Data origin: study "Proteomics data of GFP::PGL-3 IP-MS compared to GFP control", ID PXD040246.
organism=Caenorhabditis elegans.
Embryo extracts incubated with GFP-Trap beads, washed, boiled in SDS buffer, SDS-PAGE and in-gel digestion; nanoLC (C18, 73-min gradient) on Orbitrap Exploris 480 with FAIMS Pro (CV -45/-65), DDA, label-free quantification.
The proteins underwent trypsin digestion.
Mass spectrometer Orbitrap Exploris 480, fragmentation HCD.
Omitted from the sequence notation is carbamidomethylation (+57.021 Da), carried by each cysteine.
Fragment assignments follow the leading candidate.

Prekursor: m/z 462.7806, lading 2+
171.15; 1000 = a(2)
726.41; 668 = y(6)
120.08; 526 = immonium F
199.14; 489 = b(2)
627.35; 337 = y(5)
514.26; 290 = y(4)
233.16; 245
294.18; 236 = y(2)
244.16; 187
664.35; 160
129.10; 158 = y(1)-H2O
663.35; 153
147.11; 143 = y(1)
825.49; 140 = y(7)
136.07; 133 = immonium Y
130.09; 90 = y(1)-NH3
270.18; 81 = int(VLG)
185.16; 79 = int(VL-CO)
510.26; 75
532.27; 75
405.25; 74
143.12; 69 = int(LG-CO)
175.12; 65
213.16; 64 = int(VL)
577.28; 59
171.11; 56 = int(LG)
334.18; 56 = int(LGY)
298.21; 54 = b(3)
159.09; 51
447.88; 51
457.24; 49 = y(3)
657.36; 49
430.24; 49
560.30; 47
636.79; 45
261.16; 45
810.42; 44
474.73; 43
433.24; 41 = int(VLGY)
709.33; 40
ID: VVVLGYFK (confidence 50%) or VVVIGYFK (confidence 50%)